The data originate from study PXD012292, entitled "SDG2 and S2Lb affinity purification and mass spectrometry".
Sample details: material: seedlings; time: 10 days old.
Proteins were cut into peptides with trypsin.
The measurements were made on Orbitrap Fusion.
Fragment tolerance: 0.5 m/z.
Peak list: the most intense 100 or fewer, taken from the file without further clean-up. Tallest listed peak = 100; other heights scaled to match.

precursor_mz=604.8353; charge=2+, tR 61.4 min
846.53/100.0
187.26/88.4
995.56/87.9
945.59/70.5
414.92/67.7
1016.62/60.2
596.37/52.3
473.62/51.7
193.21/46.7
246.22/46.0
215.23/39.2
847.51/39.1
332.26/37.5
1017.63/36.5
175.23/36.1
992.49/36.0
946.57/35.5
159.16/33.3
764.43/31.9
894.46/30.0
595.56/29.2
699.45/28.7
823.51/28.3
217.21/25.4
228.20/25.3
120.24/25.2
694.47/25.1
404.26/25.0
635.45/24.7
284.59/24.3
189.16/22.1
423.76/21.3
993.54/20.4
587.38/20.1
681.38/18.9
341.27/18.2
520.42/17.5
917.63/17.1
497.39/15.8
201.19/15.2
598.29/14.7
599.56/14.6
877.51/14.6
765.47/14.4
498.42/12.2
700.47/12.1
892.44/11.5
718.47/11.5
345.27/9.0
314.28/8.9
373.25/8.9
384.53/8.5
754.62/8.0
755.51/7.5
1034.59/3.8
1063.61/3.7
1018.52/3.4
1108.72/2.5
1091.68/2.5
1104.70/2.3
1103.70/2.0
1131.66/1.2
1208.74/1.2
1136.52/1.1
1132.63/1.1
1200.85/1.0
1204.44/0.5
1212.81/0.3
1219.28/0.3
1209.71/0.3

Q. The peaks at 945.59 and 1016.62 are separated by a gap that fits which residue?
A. With a residue mass of 71.04, alanine (A) matches the gap of 71.03.

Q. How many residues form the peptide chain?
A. It has 11 residues.

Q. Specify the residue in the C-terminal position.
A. Serine, symbol S.

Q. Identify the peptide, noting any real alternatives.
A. RNILTTFVASS (confident)

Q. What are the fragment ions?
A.
mz,ion
120.24,immonium F
193.21,y2
345.27,y4-H2O
423.76,b7++
497.39,b4
598.29,b5
681.38,b6-H2O
694.47,y7-H2O
699.45,b6
700.47,b6 13C
846.53,b7
847.51,b7 13C
917.63,a8
945.59,b8
946.57,b8 13C
1016.62,b9
1017.63,b9 13C
1034.59,y10-H2O
1103.70,b10

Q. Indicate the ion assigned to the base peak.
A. The signal at m/z 846.53 corresponds to b7, namely the first 7 residues (RNILTTF), charge 1+.

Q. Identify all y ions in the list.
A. y2.

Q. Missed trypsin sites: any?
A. 1; cleavage was missed after R1.

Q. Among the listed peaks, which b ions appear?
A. b4, b5, b6, b7, b8, b9 and b10.